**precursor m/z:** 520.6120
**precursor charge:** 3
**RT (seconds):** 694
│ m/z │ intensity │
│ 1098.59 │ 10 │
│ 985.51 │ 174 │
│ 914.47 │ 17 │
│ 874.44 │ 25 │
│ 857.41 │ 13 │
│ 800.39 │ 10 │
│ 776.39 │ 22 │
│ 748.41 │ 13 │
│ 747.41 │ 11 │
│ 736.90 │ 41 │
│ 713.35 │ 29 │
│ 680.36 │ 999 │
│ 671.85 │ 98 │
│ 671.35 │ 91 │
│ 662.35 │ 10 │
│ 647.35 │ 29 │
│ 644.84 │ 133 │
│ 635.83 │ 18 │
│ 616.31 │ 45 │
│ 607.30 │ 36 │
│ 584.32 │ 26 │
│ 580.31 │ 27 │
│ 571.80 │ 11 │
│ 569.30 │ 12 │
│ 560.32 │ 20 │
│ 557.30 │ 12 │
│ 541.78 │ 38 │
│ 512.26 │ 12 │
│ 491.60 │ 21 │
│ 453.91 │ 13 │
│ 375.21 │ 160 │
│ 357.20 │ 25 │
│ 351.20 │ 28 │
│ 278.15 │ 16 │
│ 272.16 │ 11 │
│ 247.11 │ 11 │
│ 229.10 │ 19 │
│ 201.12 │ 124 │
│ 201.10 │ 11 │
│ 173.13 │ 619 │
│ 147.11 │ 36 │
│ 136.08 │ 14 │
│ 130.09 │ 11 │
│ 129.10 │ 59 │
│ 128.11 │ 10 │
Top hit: SLAERVQESGKPMK
Estimated probability: 0.99
Chemical formula: C65H114N20O22S | Theoretical neutral mass: 1558.8137 Da | Precursor error: +0.3 ppm | Share of listed intensity explained: 89% | Cleavages seen: 11 of 13 | Order not shown by the fragments: V6-Q7, G10-K11
Labelled peaks: 129.10 -> y1-H2O, 130.09 -> y1-NH3, 147.11 -> y1, 173.13 -> a2, 201.10 -> int. PM-CO, 201.12 -> b2, 229.10 -> int. PM, 272.16 -> b3, 278.15 -> y2, 357.20 -> y3-H2O, 375.21 -> y3, 453.91 -> y12(3+), 491.60 -> y13(3+), 557.30 -> b5, 560.32 -> y5, 571.80 -> y10-NH3(2+), 580.31 -> y10(2+), 584.32 -> b11-H2O(2+), 644.84 -> y11(2+), 647.35 -> y6, 671.35 -> y12-H2O(2+), 671.85 -> y12-NH3(2+), 680.36 -> y12(2+), 736.90 -> y13(2+), 776.39 -> y7, 985.51 -> y9-H2O

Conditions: This one is from Akkermansia muciniphila ATCC BAA-835. The sample: strain: MucT (ATCC BAA-835); material: cells; medium: basal medium; treatment: vehicle control; time: 21 h. Cleavage enzyme: trypsin. The mass spectrometer used was Orbitrap Exploris 480, with HCD as the fragmentation method.